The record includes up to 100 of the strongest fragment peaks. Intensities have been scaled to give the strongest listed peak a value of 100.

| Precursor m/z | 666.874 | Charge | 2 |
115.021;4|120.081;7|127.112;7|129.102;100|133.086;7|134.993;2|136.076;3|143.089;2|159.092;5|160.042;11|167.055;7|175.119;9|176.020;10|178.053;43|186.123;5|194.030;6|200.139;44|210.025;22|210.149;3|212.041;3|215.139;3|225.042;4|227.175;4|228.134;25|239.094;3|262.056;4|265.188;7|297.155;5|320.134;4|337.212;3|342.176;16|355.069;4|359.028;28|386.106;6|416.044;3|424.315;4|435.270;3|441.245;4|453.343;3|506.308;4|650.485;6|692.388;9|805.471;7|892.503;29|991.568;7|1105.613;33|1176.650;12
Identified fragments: 175.119 is y1, 435.270 is y3, 506.308 is y4, 692.388 is y5, 805.471 is y6, 892.503 is y7, 991.568 is y8, 1105.613 is y9, 1176.650 is y10, 228.134 is b2, 342.176 is b3, 441.245 is b4, 129.102 is a1, 200.139 is a2, 120.081 is imm. F, 159.092 is imm. W
Peptide: [+57.0215]-VANVSLWALFR (high, 85%)
Monoisotopic mass: 1331.7350 Da
Share of listed intensity explained: 58%
Cleavages seen: 9 of 10
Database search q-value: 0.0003
Neutral mass: 1331.733 Da
Order not fixed by the main ion series: L9-F10

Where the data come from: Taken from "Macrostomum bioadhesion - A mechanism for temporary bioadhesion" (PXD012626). The sample material stems from Macrostomum lignano. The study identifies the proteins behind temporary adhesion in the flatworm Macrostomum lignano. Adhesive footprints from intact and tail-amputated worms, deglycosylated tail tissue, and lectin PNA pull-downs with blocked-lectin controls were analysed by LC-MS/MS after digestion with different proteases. The sample: strain: DV1; material: adhesive footprints. Digested with trypsin. The mass spectrometer used was Q Exactive, with HCD as the fragmentation method.